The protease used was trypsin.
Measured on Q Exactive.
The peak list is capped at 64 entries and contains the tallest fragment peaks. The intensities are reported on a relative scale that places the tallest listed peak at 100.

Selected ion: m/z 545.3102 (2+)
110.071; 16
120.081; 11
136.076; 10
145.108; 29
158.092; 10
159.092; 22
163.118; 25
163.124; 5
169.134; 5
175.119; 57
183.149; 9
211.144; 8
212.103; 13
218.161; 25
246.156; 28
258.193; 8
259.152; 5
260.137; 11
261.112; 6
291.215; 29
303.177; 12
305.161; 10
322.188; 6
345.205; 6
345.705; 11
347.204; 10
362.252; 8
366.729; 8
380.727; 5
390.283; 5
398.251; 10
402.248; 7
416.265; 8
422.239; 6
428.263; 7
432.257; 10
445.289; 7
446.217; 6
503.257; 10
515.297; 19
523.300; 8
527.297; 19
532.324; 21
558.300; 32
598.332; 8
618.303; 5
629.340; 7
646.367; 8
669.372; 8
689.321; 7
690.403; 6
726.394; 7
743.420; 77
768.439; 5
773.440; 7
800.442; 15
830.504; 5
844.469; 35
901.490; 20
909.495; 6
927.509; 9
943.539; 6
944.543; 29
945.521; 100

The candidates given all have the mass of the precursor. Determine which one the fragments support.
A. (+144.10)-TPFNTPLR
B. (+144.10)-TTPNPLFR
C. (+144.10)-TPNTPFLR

B
b and y ions matched: 3 for A, 10 for B and 5 for C.

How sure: confident
Fragment assignments:
y(6)	743.420
y(1)	175.119
y(7)	844.469
b(4)	558.300
intact tag	145.108
b(1)	246.156
a(1)	218.161
y(4)	532.324
y(4)-NH3	515.297
Imm-F	120.081
y(1)-NH3	158.092
y(2)-NH3	305.161
b(2)	347.204
y(5)	646.367
a(3)	416.265
y(6)-NH3	726.394
y(5)-NH3	629.340
y(2)	322.188
PNPL internal	422.239
b(6)	768.439